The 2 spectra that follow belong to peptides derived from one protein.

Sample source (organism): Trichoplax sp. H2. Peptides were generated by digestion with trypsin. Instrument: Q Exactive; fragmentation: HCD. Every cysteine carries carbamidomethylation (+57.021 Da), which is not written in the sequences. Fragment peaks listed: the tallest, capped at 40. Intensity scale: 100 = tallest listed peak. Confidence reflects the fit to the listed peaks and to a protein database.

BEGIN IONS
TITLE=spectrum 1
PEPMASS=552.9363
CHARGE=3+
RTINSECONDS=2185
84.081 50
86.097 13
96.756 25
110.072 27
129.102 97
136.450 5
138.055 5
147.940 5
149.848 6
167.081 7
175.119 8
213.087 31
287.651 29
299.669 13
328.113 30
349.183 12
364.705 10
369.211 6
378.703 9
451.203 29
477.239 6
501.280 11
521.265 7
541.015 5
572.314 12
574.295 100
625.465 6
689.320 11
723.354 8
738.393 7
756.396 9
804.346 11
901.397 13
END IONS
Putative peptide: KRTDAPSPDDPQSSR
Confidence: very high
Ion assignments:
84.081 → immonium K-NH3
175.119 → y1
213.087 → int. PD
287.651 → y5(2+)
328.113 → int. PDD
349.183 → y3
378.703 → b7(2+)
451.203 → y8(2+)
477.239 → y4
501.280 → b4
572.314 → b5
574.295 → y5
689.320 → y6
738.393 → b7-H2O
756.396 → b7
804.346 → y7
901.397 → y8

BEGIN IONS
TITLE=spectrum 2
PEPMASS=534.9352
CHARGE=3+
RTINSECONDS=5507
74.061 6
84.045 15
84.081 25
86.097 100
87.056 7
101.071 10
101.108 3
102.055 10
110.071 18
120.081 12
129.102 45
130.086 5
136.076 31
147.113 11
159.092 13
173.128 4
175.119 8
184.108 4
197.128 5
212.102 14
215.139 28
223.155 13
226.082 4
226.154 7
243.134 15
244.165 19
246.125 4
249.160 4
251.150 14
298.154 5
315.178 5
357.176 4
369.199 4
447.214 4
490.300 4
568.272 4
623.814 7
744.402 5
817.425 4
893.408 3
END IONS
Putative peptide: IENPNYQGEWKPK
Confidence: very high
Ion assignments:
74.061 → y1(2+)
84.045 → immonium E-H2O
84.081 → immonium K-NH3
86.097 → immonium L/I
87.056 → immonium N
101.071 → immonium Q
101.108 → immonium K
102.055 → immonium E
129.102 → y1-H2O
130.086 → y1-NH3
136.076 → immonium Y
147.113 → y1
159.092 → immonium W
184.108 → int. NP-CO
212.102 → int. NP
215.139 → a2
226.154 → y2-H2O
243.134 → b2
244.165 → y2
357.176 → b3
568.272 → b5
623.814 → y10(2+)
744.402 → y6

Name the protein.
Calnexin (TRIADDRAFT_50321, B3RYH9, Trichoplax adhaerens).

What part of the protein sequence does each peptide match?
IENPNYQGEWKPK (310-322), KRTDAPSPDDPQSSR (419-433).

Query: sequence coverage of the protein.
Together they cover 28 out of 453 residues (6%).